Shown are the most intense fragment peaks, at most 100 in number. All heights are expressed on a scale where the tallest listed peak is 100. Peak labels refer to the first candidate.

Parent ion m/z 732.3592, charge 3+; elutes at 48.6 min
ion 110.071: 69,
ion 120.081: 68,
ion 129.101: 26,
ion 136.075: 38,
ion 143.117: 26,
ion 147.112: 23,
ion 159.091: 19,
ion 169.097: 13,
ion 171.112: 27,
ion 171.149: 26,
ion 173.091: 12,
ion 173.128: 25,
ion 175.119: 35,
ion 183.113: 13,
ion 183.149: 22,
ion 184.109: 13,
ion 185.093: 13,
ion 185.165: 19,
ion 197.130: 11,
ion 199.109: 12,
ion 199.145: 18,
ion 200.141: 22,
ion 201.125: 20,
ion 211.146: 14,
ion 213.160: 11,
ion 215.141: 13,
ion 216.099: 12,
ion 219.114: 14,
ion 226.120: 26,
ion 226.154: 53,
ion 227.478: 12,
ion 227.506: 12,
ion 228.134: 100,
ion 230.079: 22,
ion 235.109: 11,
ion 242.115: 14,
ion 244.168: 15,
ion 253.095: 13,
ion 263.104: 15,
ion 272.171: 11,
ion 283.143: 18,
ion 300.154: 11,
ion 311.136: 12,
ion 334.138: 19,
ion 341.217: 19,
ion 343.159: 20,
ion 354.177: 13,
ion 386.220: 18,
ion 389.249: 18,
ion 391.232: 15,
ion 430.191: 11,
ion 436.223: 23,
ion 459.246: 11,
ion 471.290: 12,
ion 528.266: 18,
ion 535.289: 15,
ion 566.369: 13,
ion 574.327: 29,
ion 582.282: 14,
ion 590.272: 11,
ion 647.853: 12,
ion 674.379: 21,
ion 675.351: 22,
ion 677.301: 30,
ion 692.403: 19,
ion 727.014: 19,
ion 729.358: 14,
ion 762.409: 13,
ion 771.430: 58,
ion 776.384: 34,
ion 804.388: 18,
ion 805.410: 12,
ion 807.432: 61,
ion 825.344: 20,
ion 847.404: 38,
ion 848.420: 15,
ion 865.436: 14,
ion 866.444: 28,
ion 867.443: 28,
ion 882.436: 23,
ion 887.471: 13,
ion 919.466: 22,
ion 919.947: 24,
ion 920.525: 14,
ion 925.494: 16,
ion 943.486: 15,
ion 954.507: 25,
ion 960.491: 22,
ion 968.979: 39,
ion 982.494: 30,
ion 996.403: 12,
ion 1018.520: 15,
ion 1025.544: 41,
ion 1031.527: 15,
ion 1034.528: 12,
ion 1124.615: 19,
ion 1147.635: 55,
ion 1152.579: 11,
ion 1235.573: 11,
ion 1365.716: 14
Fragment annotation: 136.075 imm(Y); 847.404 y8; 776.384 y7; 677.301 y6; 171.149 a2; 129.101 y1-18; 147.112 y1; 960.491 y9; 675.351 b8; 804.388 b9; 199.145 b2; 1031.527 y10; 943.486 y9-17; 1235.573 b13; 590.272 y5
Sequence: VVYGGGAAEISC(+57.02)ALAVSQEADK - 90%
Theoretical neutral mass: 2194.0576 Da
Error: -0.8 ppm
Matched intensity: 16%
Cleavages seen: 10 of 21
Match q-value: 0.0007
Source protein: T-complex protein 1 subunit epsilon (CCT5, F1MWD3)
Position in protein: 418-439
Taxon: Bos taurus
Residues the ladder does not order: Y3-A8, I10-C12, Q18-D21

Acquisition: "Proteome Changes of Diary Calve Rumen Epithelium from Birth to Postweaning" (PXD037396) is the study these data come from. Sample from Bos taurus. Sample details: strain: Holstein; material: rumen epithelium. Protein cleavage by trypsin. The instrument was Q Exactive HF, and the fragmentation method was HCD.